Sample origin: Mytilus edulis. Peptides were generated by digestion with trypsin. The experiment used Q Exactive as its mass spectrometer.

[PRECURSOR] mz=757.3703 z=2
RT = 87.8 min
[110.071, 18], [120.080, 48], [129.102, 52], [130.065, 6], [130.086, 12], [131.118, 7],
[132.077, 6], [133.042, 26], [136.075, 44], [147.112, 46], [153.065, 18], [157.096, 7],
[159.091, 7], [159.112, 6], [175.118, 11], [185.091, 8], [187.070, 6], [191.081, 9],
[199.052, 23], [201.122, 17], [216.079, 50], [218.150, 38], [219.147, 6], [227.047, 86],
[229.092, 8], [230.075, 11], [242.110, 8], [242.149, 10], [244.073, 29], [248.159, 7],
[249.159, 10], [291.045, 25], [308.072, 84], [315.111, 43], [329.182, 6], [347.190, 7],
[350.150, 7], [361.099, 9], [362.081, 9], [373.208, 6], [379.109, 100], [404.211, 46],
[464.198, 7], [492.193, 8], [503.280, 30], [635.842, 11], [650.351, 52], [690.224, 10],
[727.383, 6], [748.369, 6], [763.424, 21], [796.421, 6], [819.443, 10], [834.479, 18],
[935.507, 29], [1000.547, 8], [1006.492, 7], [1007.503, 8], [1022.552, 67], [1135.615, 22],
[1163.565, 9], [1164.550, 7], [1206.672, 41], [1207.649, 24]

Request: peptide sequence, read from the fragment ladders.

At charge 2+, a precursor m/z of 757.3703 gives a neutral mass of 1512.726 Da.

y ladder as read from the C-terminus, with water plus a proton (19.018) as the base:
y1 147.112: +128.094 = K
y2 218.150: +71.038 = A
y3 347.190: +129.040 = E
y4 404.211: +57.021 = G
y5 503.280: +99.069 = V
y6 650.351: +147.071 = F
y7 763.424: +113.073 = L/I
y8 834.479: +71.055 = A
y9 935.507: +101.028 = T
y10 1022.552: +87.045 = S
y12 1206.672: +184.120 = a gap (could be A + L/I, in either order)
Beyond the last y ion, up to the whole peptide (MH+): 307.06 = a gap (could be C(+57.02) + M(+15.99), in either order)

The b ladder begins at 1.007 (a proton) and is read from the N-terminus:
b2 308.072: +307.065 = a gap (could be C(+57.02) + M(+15.99), in either order)
b3 379.109: +71.037 = A
b4 492.193: +113.084 = L/I

These steps get as far as (307.065 Da)ALSTALFVGEAK, leaving the gaps open. Any L could be I.

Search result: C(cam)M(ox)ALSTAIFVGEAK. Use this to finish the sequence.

307.065 = C(cam)M(ox) (calculated 307.066)
Peptide mass: 1512.732 Da (calculated).

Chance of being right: 99%
Fragment ions: 379.109 = b3 | 308.072 = b2 | 1022.552 = y10 | 129.102 = y1-H2O | 650.351 = y6 | 120.080 = immonium F | 147.112 = y1 | 404.211 = y4 | 315.111 = b3-CH4SO | 1206.672 = y12 | 218.150 = y2 | 503.280 = y5 | 935.507 = y9 | 244.073 = b2-CH4SO | 133.042 = a1 | 1135.615 = y11 | 763.424 = y7 | 834.479 = y8 | 201.122 = y2-NH3 | 130.086 = y1-NH3 | 361.099 = b3-H2O | 492.193 = b4 | 464.198 = a4 | 347.190 = y3 | 157.096 = internal-VG | 187.070 = internal-GE | 373.208 = internal-ALST | 329.182 = y3-H2O | 748.369 = precursor-H2O²⁺